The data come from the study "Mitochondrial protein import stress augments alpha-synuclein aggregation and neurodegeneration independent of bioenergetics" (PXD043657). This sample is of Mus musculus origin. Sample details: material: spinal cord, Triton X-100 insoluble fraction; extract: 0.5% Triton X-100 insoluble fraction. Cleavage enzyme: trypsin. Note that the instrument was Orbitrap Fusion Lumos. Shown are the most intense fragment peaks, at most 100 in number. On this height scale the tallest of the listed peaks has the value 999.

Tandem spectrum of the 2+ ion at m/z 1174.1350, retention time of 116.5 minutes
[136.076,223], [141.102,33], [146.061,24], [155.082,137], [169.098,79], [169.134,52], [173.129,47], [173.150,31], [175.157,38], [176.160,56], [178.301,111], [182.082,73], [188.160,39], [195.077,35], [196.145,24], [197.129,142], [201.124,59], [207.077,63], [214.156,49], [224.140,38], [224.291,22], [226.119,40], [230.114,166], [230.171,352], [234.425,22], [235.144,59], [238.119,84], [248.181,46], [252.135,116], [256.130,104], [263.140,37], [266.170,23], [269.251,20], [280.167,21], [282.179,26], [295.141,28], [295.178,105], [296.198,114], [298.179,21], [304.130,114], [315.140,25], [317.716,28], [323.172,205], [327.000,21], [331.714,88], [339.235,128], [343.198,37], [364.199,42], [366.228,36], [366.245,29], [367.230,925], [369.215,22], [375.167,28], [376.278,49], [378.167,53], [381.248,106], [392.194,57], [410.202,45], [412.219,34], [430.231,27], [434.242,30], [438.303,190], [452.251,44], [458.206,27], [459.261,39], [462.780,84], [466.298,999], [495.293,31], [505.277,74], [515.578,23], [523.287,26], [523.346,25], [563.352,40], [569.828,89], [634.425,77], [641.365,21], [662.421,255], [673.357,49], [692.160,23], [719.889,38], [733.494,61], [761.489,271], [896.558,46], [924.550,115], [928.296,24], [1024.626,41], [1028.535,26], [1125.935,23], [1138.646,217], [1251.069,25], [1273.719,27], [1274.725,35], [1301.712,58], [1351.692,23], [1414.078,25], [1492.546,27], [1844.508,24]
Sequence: (+229.16)-HVPVVYVDYPGPASLTQIY
How sure: very strong, 99%
Mods: a TMT 6/10/11-plex tag on the N-terminus; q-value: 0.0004; Species: Mus musculus; Precursor neutral mass: 2346.255 Da; Cleavage: one end was not made by the enzyme
Labelled peaks: 136.076 = imm Y; 141.102 = int. PA-CO; 155.082 = int. PG; 169.098 = int. PA; 169.134 = int. VP-CO; 173.129 = int. SL-CO; 182.082 = y1; 197.129 = int. VP; 201.124 = int. SL; 226.119 = int. GPA; 230.114 = int. TQ; 230.171 = tag ion; 235.144 = int. VY-CO; 238.119 = int. PAS-H2O; 252.135 = int. PGP; 256.130 = int. PAS; 263.140 = int. VY; 296.198 = int. VPV; 323.172 = int. PGPA; 339.235 = a1; 343.198 = int. LTQ; 367.230 = b1; 369.215 = int. PASL; 378.167 = int. YVD; 410.202 = int. PGPAS; 430.231 = int. SLTQ; 438.303 = a2; 459.261 = int. PVVY; 466.298 = b2; 523.287 = int. PGPASL; 563.352 = b3; 634.425 = a4; 662.421 = b4; 673.357 = int. PVVYVD; 733.494 = a5; 761.489 = b5; 896.558 = a6; 924.550 = b6; 1028.535 = y10-H2O; 1138.646 = b8; 1273.719 = a9; 1274.725 = a9 iso1; 1301.712 = b9